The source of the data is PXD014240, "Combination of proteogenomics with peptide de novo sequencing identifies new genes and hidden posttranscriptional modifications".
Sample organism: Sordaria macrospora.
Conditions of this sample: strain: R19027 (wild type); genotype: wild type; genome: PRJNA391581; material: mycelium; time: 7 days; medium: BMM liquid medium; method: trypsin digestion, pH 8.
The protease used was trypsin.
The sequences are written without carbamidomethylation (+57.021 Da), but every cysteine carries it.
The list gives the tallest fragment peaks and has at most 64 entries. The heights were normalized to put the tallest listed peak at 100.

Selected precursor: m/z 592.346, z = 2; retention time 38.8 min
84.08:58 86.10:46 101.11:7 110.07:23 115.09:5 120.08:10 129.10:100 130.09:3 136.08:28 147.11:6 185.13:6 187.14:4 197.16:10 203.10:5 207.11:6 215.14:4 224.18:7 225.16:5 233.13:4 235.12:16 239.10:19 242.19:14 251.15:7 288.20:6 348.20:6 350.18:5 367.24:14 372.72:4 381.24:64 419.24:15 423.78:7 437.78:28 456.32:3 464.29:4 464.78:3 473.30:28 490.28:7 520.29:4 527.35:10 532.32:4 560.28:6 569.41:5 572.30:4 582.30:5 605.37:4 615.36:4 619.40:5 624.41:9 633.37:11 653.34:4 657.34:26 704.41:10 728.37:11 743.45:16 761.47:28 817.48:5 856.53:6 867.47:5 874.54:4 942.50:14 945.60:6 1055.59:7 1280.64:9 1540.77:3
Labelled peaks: 129.10 = y(1)-H2O; 84.08 = K-NH3 immonium; 86.10 = L/I immonium; 942.50 = y(8); 242.19 = b(2); 728.37 = b(6); 1055.59 = y(9); 224.18 = b(2)-H2O; 101.11 = a(1); 147.11 = y(1); 225.16 = b(2)-NH3; 569.41 = y(5); 130.09 = y(1)-NH3; 456.32 = y(4)
Top candidate: KIEEDIVPIK, 90%
Modified residues: none
Bond coverage: 5 of 9
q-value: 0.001
Protein match: Uncharacterized protein (SMACR_05445, A0A8S8ZPL1)
Position in protein: 782-791